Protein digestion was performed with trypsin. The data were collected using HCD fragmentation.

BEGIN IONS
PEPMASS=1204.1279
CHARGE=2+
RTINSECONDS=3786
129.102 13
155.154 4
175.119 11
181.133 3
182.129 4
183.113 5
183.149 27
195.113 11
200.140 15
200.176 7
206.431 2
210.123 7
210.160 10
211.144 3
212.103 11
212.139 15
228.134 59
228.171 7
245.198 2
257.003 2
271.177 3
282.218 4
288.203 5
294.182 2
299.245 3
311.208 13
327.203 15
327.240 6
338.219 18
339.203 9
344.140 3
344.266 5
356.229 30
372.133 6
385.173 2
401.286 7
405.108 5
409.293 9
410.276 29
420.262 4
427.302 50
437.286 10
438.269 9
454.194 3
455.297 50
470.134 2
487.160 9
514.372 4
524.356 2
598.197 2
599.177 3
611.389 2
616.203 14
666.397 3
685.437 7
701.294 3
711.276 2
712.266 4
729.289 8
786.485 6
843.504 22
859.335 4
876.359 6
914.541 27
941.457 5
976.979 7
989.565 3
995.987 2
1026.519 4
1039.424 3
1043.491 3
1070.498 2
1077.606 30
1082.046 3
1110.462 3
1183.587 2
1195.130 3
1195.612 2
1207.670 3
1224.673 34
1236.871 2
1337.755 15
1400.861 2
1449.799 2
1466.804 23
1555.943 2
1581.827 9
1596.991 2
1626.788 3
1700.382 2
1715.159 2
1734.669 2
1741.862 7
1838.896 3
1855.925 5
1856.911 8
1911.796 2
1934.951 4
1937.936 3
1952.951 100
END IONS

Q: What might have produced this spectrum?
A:
- KVQVPNC[Carbamidomethyl]DEIFYAGTGNLLLR	99%

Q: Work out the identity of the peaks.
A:
- y_1, 175.12
- internal VQ-CO, 200.14
- a_2, 200.18
- b_2-H2O, 210.16
- b_2-NH3, 211.14
- internal PN, 212.10
- internal VQ, 228.13
- b_2, 228.17
- y_2-NH3, 271.18
- y_2, 288.20
- internal VQV, 327.20
- b_3-H2O, 338.22
- b_3-NH3, 339.20
- b_3, 356.23
- internal PNC[Carbamidomethyl], 372.13
- y_3, 401.29
- internal C[Carbamidomethyl]DE, 405.11
- a_4, 427.30
- b_4-H2O, 437.29
- b_4-NH3, 438.27
- b_4, 455.30
- internal PNC[Carbamidomethyl]D, 487.16
- y_4, 514.37
- y_5-NH3, 611.39
- internal PNC[Carbamidomethyl]DE, 616.20
- b_6, 666.40
- y_6, 685.44
- internal PNC[Carbamidomethyl]DEI, 729.29
- y_7, 786.49
- y_8, 843.50
- y_9, 914.54
- b_8, 941.46
- y_17++, 976.98
- y_18++, 1026.52
- b_9, 1070.50
- y_10, 1077.61
- b_10, 1183.59
- prec-H2O++, 1195.13
- prec-NH3++, 1195.61
- y_11, 1224.67
- y_12, 1337.76
- y_13, 1466.80
- y_14, 1581.83
- y_15, 1741.86
- y_16-NH3, 1838.90
- y_17-H2O, 1934.95
- y_17, 1952.95

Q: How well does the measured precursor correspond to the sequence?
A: The mass error is +1.9 ppm, as the calculated m/z is 1204.1256.

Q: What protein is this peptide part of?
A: Coatomer subunit alpha (COPA, P53621), residues 447 to 467.

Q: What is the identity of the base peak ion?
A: The signal at m/z 1952.951 corresponds to y_17, namely the last 17 residues (PNCDEIFYAGTGNLLLR), charge 1+.